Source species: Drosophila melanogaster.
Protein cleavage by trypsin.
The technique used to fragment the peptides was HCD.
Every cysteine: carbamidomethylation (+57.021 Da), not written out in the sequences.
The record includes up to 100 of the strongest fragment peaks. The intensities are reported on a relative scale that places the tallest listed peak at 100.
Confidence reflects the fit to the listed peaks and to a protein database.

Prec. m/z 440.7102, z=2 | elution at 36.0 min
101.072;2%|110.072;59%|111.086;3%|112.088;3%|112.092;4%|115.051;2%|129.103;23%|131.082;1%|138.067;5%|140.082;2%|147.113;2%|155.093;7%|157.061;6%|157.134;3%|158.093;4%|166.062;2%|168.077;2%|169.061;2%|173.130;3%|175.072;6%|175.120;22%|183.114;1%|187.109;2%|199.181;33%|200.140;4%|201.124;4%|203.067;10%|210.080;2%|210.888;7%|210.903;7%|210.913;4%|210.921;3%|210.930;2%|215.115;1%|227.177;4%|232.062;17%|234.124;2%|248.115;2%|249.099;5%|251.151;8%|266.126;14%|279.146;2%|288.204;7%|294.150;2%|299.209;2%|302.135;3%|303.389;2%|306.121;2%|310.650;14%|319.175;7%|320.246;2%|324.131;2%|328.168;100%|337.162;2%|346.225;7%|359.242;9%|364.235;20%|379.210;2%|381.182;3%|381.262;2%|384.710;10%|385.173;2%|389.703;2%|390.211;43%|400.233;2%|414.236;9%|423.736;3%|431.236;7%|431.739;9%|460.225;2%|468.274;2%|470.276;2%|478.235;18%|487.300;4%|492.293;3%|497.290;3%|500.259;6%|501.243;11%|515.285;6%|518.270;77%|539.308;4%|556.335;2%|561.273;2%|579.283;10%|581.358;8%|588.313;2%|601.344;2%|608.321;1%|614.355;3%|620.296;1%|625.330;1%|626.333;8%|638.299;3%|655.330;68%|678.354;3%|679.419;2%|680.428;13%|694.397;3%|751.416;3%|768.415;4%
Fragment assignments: y1-H2O (129.10) | y1 (147.11) | a2 (175.07) | b2 (203.07) | y2 (294.15) | b3 (302.14) | y3 (381.18) | b4-H2O (385.17) | y4-CH4SO (414.24) | y4-H2O (460.23) | y4 (478.24) | y5-CH4SO (515.29) | y5-H2O (561.27) | y5 (579.28) | y6-CH4SO (614.36) | y6 (678.35)
Matches:
1. SDVTPSM(+15.99)K | 0.90
Chemical formula: C35H61N9O15S | Intensity explained: 12% | Bonds covered: 6 of 7 | Order not fixed by the main ion series: S1-D2